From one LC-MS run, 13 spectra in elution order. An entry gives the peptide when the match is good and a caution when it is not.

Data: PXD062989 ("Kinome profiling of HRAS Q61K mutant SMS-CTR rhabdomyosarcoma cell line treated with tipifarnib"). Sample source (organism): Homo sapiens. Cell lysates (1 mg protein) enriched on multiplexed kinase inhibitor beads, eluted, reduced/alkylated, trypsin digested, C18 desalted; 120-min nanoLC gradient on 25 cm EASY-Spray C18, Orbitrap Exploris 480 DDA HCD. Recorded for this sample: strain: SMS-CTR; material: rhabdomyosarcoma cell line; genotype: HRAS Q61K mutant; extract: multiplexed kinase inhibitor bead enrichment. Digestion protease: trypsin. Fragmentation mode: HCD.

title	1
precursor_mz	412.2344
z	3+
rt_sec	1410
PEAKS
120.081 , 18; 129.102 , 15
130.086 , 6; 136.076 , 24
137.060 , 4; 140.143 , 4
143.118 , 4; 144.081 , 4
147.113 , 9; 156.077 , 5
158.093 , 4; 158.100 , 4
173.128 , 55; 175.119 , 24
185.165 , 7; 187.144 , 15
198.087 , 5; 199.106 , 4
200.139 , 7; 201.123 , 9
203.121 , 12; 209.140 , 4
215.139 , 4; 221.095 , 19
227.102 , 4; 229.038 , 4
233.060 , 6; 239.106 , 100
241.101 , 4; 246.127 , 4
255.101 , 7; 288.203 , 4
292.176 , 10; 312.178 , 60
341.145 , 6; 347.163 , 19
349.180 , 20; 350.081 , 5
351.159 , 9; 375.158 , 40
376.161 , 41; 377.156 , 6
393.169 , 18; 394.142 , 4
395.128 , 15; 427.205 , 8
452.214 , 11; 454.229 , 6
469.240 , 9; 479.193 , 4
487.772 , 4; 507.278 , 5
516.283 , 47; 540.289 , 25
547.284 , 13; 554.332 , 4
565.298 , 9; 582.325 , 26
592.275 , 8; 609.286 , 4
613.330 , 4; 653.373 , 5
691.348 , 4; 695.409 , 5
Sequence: KPENLILDHR, probability 99%
Molecular formula: C54H91N17O16 | Organism: Homo sapiens | Measured neutral mass: 1233.681 Da
Interpreted peaks:
- 175.119: y1
- 312.178: y2
- 427.205: y3
- 540.289: y4
- 653.373: y5
- 469.240: b4
- 582.325: b5
- 695.409: b6
- 158.093: y1-17
- 452.214: b4-17
- 565.298: b5-17
- 554.332: a5
- 341.145: int(PEN)
- 454.229: int(PENL)

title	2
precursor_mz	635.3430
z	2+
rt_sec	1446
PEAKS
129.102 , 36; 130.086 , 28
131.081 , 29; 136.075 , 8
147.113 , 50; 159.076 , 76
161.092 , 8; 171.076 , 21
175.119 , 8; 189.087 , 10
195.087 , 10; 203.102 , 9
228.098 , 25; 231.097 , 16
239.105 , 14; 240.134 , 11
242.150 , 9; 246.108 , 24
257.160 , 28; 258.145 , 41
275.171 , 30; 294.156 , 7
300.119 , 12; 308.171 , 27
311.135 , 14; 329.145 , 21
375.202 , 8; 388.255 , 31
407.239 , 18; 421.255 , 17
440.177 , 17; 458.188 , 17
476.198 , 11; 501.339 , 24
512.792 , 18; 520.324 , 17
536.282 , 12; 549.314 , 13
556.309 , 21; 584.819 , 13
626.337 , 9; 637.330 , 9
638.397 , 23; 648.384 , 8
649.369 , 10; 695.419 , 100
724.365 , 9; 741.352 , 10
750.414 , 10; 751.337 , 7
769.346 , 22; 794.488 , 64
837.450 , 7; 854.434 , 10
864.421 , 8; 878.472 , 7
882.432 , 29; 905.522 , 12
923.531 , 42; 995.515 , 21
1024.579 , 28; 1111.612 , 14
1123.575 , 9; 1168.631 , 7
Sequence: TGSTEVGHLIQK, probability 99%
Molecular formula: C54H92N16O19 | Organism: Homo sapiens | Measured neutral mass: 1268.671 Da
Interpreted peaks:
- 147.113: y1
- 275.171: y2
- 388.255: y3
- 501.339: y4
- 638.397: y5
- 695.419: y6
- 794.488: y7
- 923.531: y8
- 1024.579: y9
- 512.792: y9(2+)
- 1111.612: y10
- 556.309: y10(2+)
- 1168.631: y11
- 584.819: y11(2+)
- 159.076: b2
- 246.108: b3
- 476.198: b5
- 769.346: b8
- 882.432: b9
- 995.515: b10
- 1123.575: b11
- 129.102: y1-18
- 130.086: y1-17
- 257.160: y2-18
- 258.145: y2-17
- 905.522: y8-18
- 228.098: b3-18
- 329.145: b4-18
- 458.188: b5-18
- 751.337: b8-18
- 864.421: b9-18
- 131.081: a2
- 741.352: a8
- 854.434: a9
- 626.337: precursor-18(2+)
- 161.092: int(ST-28)
- 171.076: int(ST-18)
- 189.087: int(ST)
- 195.087: int(GH)
- 203.102: int(TE-28)
- 231.097: int(TE)
- 242.150: int(IQ)
- 294.156: int(VGH)
- 308.171: int(GHL)
- 407.239: int(VGHL)
- 421.255: int(GHLI)

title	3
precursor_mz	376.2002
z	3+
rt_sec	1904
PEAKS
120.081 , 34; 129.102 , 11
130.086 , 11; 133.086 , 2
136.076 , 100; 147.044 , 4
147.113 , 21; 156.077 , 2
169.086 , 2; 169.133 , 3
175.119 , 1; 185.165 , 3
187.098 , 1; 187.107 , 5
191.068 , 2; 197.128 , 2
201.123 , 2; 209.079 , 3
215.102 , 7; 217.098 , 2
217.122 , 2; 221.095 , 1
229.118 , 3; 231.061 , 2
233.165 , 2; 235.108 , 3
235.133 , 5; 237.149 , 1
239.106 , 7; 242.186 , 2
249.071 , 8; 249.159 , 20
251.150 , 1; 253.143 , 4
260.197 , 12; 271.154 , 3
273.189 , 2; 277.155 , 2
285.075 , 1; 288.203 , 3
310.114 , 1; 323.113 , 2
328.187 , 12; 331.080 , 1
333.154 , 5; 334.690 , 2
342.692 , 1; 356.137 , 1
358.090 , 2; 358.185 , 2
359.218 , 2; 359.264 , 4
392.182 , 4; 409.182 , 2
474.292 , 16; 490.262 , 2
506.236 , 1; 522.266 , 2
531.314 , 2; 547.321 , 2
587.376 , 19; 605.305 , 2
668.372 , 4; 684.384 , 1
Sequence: FDPVHGDVIK, probability 99%
Molecular formula: C52H79N13O15 | Organism: Homo sapiens | Measured neutral mass: 1125.579 Da
Interpreted peaks:
- 147.113: y1
- 260.197: y2
- 359.264: y3
- 474.292: y4
- 531.314: y5
- 668.372: y6
- 334.690: y6(2+)
- 490.262: y9(2+)
- 129.102: y1-18
- 130.086: y1-17
- 242.186: y2-18
- 235.108: a2
- 310.114: int(HGD)
- 328.187: int(DVI)
- 409.182: int(VHGD)
- 506.236: int(PVHGD)
- 605.305: int(PVHGDV)
- 120.081: immonium F

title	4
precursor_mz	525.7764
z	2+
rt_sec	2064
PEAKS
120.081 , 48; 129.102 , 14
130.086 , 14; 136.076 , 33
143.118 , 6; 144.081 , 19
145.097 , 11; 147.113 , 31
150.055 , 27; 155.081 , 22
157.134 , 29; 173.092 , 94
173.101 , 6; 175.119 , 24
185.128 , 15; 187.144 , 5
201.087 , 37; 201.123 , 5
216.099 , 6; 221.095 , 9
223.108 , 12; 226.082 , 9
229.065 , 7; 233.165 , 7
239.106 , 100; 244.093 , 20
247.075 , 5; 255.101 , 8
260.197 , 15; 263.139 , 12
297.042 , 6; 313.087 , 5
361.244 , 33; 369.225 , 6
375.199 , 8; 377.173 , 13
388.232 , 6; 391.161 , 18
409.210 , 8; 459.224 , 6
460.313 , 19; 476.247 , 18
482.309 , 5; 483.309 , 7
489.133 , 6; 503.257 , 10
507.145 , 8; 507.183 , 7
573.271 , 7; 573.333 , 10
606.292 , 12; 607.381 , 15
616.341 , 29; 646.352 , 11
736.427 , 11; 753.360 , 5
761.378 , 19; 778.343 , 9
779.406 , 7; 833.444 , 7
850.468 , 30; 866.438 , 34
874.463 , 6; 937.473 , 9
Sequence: AENEFVTLK, probability 50% or AENEFVTIK, probability 50%
Measured neutral mass: 1049.538 Da
Interpreted peaks, taking the likeliest candidate:
- 147.113: y1
- 260.197: y2
- 361.244: y3
- 460.313: y4
- 607.381: y5
- 736.427: y6
- 850.468: y7
- 201.087: b2
- 129.102: y1-18
- 130.086: y1-17
- 833.444: y7-17
- 173.092: a2
- 391.161: int(NEF)
- 120.081: immonium F

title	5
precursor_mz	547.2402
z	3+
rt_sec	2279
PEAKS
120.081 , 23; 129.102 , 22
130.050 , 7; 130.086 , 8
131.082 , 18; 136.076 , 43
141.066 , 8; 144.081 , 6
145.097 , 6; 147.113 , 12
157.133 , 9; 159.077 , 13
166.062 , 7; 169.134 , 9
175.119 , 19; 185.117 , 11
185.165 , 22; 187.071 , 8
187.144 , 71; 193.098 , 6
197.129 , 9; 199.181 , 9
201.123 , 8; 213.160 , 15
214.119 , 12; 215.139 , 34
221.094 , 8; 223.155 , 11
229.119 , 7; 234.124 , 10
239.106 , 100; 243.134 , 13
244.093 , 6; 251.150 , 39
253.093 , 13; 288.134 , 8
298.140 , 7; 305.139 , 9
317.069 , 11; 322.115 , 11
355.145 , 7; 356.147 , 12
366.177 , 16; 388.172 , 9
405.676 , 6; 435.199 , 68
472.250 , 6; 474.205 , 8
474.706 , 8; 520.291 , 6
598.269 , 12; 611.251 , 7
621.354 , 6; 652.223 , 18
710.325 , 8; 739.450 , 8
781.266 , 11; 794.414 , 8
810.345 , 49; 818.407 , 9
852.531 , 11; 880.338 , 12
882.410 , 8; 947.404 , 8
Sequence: GTEEYLHPDMYER, probability 80%
Measured neutral mass: 1638.699 Da
Interpreted peaks:
- 175.119: y1
- 598.269: y4
- 810.345: y6
- 405.676: y6(2+)
- 947.404: y7
- 474.205: y7(2+)
- 159.077: b2
- 141.066: b2-18
- 131.082: a2
- 136.076: immonium Y
- 474.706: y7(2+)+i

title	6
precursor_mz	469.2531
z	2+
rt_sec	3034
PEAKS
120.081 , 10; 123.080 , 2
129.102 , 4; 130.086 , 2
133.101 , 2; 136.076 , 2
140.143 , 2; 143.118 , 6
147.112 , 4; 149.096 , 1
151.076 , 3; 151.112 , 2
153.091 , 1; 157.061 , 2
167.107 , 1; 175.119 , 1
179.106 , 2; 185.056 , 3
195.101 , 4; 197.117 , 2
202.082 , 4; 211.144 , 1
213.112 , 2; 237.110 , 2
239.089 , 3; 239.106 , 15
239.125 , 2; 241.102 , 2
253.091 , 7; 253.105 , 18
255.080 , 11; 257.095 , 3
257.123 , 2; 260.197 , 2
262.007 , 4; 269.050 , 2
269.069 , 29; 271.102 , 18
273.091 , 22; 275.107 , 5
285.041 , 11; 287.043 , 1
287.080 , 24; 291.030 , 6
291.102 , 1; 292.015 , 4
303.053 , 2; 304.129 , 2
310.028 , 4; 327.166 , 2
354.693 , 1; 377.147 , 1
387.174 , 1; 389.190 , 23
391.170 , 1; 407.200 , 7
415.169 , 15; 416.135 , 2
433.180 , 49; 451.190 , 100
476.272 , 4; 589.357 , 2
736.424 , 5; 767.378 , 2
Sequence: SNFLDTLK, probability 80%
Measured neutral mass: 936.492 Da
Interpreted peaks:
- 147.112: y1
- 260.197: y2
- 476.272: y4
- 589.357: y5
- 736.424: y6
- 202.082: b2
- 129.102: y1-18
- 130.086: y1-17
- 185.056: b2-17
- 120.081: immonium F

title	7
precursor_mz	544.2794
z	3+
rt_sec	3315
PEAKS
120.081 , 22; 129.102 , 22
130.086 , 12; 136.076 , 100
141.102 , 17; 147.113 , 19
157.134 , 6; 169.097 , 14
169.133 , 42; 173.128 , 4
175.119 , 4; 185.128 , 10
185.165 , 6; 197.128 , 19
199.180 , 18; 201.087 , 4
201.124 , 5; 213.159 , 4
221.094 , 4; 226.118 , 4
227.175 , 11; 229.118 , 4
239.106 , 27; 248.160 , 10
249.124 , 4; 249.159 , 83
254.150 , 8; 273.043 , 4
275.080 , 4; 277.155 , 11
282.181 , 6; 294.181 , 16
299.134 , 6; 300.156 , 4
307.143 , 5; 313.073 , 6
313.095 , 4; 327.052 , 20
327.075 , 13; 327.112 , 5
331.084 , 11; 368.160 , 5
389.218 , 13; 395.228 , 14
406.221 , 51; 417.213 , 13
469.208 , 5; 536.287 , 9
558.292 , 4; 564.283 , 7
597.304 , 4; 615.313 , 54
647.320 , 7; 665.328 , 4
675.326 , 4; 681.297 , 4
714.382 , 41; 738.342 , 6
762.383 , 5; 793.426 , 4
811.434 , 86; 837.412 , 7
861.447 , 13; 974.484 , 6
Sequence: PALVFEHVNNTDFK, probability 90%
Molecular formula: C75H111N19O22 | Measured neutral mass: 1629.816 Da
Interpreted peaks:
- 147.113: y1
- 294.181: y2
- 738.342: y6
- 837.412: y7
- 675.326: y11(2+)
- 169.097: b2
- 282.181: b3
- 129.102: y1-18
- 130.086: y1-17
- 277.155: y2-17
- 141.102: a2
- 120.081: immonium F

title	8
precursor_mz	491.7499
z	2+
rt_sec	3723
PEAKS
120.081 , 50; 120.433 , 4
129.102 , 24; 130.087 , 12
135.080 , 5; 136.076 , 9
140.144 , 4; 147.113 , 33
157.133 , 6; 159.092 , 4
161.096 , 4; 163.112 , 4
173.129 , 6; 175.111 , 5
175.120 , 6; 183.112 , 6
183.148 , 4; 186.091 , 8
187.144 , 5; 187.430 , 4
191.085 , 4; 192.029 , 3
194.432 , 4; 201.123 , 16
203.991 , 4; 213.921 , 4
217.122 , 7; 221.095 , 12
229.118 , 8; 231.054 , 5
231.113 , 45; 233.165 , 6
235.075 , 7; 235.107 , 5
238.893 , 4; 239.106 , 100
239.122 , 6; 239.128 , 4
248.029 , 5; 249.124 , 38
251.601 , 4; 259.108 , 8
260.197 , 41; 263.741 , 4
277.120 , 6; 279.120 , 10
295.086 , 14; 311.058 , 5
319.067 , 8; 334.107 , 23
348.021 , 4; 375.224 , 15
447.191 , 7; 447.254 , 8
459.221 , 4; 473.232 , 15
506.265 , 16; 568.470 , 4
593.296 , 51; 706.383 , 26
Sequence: EFLSMDLK, probability 99%
Molecular formula: C44H71N9O14S | Organism: Homo sapiens | Measured neutral mass: 981.485 Da
Interpreted peaks:
- 147.113: y1
- 260.197: y2
- 375.224: y3
- 506.265: y4
- 593.296: y5
- 706.383: y6
- 277.120: b2
- 129.102: y1-18
- 130.087: y1-17
- 259.108: b2-18
- 459.221: b4-18
- 249.124: a2
- 334.107: int(SMD)
- 447.191: int(LSMD)
- 120.081: immonium F

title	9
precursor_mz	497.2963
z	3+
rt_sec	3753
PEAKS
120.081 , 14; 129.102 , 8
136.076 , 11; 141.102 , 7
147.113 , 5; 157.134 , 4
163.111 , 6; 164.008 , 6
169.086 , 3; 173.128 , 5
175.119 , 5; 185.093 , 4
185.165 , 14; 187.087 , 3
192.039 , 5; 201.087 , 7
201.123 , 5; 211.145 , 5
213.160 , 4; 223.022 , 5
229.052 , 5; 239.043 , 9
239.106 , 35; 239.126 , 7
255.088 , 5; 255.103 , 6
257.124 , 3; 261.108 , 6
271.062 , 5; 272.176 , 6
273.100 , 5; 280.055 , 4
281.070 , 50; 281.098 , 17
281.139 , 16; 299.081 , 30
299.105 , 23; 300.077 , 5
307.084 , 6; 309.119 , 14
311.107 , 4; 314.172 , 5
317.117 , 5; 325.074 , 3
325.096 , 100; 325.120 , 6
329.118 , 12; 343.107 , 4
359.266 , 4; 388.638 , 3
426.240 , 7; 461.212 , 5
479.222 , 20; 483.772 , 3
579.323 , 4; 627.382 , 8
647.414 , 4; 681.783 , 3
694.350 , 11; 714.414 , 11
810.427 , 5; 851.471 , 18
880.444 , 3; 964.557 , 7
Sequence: IVEAIIHSPELIR, probability 90%
Molecular formula: C68H116N18O19 | Organism: Homo sapiens | Measured neutral mass: 1488.867 Da
Interpreted peaks:
- 175.119: y1
- 627.382: y5
- 714.414: y6
- 851.471: y7
- 426.240: y7(2+)
- 964.557: y8
- 213.160: b2
- 185.165: a2

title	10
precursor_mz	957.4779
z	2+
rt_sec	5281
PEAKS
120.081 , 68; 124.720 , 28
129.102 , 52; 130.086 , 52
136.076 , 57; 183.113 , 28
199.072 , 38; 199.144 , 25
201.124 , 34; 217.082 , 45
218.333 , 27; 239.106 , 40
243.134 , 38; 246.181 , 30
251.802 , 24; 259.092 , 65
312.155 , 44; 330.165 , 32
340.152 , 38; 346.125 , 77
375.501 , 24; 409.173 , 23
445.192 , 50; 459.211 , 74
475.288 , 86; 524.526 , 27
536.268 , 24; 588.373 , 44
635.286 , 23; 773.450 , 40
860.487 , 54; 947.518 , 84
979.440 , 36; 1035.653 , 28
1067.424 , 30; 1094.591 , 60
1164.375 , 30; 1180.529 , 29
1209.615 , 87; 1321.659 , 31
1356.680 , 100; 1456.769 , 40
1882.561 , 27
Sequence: LSEEVFDFSSGQITQVK, probability 99%
Molecular formula: C85H132N20O30 | Organism: Homo sapiens | Measured neutral mass: 1912.941 Da
Interpreted peaks:
- 246.181: y2
- 475.288: y4
- 588.373: y5
- 773.450: y7
- 860.487: y8
- 947.518: y9
- 1094.591: y10
- 1209.615: y11
- 1356.680: y12
- 201.124: b2
- 330.165: b3
- 459.211: b4
- 129.102: y1-18
- 130.086: y1-17
- 183.113: b2-18
- 312.155: b3-18
- 1180.529: b11-18
- 199.072: int(SE-18)
- 217.082: int(SE)
- 259.092: int(EE)
- 346.125: int(SEE)
- 445.192: int(SEEV)
- 120.081: immonium F

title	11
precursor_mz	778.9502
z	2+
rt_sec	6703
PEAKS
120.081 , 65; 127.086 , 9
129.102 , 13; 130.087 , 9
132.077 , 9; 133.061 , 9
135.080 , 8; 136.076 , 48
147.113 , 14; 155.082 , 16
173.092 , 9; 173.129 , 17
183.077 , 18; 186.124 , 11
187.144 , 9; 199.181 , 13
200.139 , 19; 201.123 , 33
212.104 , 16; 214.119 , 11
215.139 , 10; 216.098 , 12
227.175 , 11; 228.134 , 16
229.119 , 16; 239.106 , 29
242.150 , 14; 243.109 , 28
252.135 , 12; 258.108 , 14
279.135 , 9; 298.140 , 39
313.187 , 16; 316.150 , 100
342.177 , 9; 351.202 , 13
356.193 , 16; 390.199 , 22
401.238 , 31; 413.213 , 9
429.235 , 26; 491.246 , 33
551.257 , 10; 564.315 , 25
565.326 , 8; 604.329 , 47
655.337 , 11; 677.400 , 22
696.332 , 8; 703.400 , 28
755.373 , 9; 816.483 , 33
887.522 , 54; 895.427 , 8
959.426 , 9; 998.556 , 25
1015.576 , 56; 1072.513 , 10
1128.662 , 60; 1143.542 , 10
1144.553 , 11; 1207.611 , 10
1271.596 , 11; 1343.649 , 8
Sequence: LSDILQALVLTGGEK, probability 99%
Molecular formula: C69H121N17O23 | Organism: Homo sapiens | Measured neutral mass: 1555.886 Da
Interpreted peaks:
- 147.113: y1
- 390.199: y4
- 491.246: y5
- 604.329: y6
- 703.400: y7
- 816.483: y8
- 887.522: y9
- 1015.576: y10
- 1128.662: y11
- 201.123: b2
- 316.150: b3
- 429.235: b4
- 129.102: y1-18
- 130.087: y1-17
- 998.556: y10-17
- 298.140: b3-18
- 173.129: a2
- 401.238: a4
- 187.144: int(LT-28)
- 199.181: int(IL-28)
- 215.139: int(LT)
- 216.098: int(TGG)
- 227.175: int(IL)
- 229.119: int(DI)
- 242.150: int(LQ)
- 313.187: int(LQA)

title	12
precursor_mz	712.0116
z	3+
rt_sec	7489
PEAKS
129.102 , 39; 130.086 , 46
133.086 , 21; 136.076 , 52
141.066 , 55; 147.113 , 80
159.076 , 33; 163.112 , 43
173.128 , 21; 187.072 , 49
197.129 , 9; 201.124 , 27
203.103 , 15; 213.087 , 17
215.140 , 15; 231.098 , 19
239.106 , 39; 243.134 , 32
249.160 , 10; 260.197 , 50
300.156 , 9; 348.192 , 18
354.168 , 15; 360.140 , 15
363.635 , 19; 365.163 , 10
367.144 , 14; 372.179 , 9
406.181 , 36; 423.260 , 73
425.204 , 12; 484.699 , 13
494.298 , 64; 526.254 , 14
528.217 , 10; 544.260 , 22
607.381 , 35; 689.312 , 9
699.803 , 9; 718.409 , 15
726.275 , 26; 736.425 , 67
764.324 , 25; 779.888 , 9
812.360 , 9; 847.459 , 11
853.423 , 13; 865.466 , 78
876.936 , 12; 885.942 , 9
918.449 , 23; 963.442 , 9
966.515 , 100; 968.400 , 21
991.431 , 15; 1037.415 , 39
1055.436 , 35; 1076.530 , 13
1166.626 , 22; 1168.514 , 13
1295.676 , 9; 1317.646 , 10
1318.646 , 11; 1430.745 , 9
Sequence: ADLEM[+15.9949]QIESLTEELAYLK with a sodium ion in place of a proton (+21.982 Da) (unlocalised), probability 90%
Organism: Homo sapiens | Measured neutral mass: 2133.013 Da
Interpreted peaks:
- 147.113: y1
- 260.197: y2
- 423.260: y3
- 494.298: y4
- 607.381: y5
- 736.425: y6
- 865.466: y7
- 966.515: y8
- 1166.626: y10
- 1317.646: y11
- 1430.745: y12
- 853.423: y14(2+)
- 187.072: b2
- 300.156: b3
- 968.400: b8
- 1055.436: b9
- 1168.514: b10
- 129.102: y1-18
- 130.086: y1-17
- 718.409: y6-18
- 847.459: y7-18
- 991.431: b9-64
- 1037.415: b9-18
- 159.076: a2
- 173.128: int(SL-28)
- 197.129: int(LT-18)
- 201.124: int(SL)
- 203.103: int(TE-28)
- 213.087: int(TE-18)
- 215.140: int(LT)
- 231.098: int(TE)
- 243.134: int(LE)
- 348.192: int(LAY)
- 354.168: int(EEL-18)
- 360.140: int(TEE)
- 372.179: int(EEL)
- 136.076: immonium Y
- 1318.646: y11+i

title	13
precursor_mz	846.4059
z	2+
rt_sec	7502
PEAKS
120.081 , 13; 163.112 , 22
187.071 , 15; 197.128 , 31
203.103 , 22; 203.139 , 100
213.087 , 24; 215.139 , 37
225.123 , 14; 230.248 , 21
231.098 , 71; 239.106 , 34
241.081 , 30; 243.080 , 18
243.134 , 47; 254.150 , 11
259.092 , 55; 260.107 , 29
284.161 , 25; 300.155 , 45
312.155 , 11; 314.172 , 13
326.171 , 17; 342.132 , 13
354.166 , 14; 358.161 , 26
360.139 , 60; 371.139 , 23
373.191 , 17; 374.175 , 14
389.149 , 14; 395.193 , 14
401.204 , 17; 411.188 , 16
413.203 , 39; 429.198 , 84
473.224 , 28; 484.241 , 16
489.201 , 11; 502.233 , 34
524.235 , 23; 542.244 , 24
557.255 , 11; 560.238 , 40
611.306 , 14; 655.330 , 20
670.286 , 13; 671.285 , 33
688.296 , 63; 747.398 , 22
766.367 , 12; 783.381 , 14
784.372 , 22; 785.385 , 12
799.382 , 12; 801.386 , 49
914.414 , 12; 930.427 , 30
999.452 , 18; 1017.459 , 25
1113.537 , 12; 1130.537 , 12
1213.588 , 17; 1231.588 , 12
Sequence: ADLEMQIESLTEELA, probability 99%
Molecular formula: C71H118N16O29S | Organism: Homo sapiens | Measured neutral mass: 1690.797 Da
Interpreted peaks:
- 203.139: y2
- 187.071: b2
- 300.155: b3
- 429.198: b4
- 560.238: b5
- 688.296: b6
- 801.386: b7
- 930.427: b8
- 1017.459: b9
- 1130.537: b10
- 1231.588: b11
- 314.172: y3-18
- 411.188: b4-18
- 670.286: b6-18
- 999.452: b9-18
- 1213.588: b11-18
- 401.204: a4
- 342.132: int(TEE-18)
- 358.161: int(DLE)
- 360.139: int(TEE)
- 371.139: int(EMQ-18)
- 373.191: int(MQI)
- 374.175: int(LEM)
- 389.149: int(EMQ)
- 473.224: int(LTEE)
- 489.201: int(DLEM)
- 502.233: int(LEMQ)